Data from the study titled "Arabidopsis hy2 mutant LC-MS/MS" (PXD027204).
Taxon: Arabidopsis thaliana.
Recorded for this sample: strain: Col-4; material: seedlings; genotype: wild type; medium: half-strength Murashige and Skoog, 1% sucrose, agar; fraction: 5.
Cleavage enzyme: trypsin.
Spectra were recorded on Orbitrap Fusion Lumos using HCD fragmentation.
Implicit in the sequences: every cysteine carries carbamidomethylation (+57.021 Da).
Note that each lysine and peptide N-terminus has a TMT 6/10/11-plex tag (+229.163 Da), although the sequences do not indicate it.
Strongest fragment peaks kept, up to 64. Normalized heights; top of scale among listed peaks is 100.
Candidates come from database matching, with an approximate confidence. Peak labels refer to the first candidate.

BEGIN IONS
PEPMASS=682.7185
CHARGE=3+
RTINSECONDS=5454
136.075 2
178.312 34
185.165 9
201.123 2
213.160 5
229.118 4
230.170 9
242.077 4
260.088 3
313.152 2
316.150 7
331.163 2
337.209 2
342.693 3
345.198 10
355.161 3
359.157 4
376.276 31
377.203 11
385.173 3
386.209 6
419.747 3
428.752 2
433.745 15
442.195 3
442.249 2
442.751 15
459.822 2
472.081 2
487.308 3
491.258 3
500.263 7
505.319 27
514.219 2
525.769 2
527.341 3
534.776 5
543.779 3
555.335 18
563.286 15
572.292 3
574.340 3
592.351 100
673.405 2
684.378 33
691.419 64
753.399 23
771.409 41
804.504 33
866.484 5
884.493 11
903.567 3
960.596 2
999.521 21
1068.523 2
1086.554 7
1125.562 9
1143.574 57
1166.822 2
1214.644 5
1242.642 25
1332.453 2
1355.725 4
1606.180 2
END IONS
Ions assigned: 185.165 (int VL-CO); 201.123 (int SI); 213.160 (int VL); 229.118 (int ID); 230.170 (cleaved tag); 242.077 (int DSG-H2O); 260.088 (int DSG); 316.150 (int SID); 337.209 (y4-H2O^2); 345.198 (b1); 359.157 (int DSGV); 376.276 (y1); 442.249 (b2); 487.308 (y2-H2O); 505.319 (y2); 527.341 (a3); 555.335 (b3); 574.340 (y3-H2O); 592.351 (y3); 673.405 (y4-H2O); 684.378 (b4); 691.419 (y4); 753.399 (b5-H2O); 771.409 (b5); 804.504 (y5); 866.484 (b6-H2O); 884.493 (b6); 903.567 (y6); 960.596 (y7); 999.521 (b7); 1086.554 (b8); 1125.562 (b9-H2O); 1143.574 (b9); 1214.644 (a10); 1242.642 (b10); 1355.725 (b11)
Best match: DPLESIDSGVLVSEK
Estimated confidence: very high, 99%
Explained intensity: 79% | Order taken from the database: none